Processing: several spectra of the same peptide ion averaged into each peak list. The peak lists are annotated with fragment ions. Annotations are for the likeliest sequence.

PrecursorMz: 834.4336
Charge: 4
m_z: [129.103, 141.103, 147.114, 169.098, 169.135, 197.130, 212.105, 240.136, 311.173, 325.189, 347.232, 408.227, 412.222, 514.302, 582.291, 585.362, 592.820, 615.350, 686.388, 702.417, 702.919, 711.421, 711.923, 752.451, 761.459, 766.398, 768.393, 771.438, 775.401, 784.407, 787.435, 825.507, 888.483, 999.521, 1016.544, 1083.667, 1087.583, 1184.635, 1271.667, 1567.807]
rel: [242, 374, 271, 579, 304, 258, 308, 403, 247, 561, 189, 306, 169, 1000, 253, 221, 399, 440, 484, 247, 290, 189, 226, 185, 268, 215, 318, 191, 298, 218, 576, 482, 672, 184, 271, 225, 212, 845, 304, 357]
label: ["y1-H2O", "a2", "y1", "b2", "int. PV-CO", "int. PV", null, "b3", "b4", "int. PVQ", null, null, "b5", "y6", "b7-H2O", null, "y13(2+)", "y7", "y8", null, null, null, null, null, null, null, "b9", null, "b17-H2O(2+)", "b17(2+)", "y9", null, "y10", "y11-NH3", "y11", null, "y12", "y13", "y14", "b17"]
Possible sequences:
#1 APAATSTPAPKETATTAPVQTASPAQTTATPAAGAK (prob. 90%)
Elemental formula: C142H236N40O52; Explained intensity: 74%; From protein: Cell division protein DamX (damX, P11557); Location: 297-332; Organism: Escherichia coli

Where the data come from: The biological material was derived from Escherichia coli. The fragmentation method was HCD.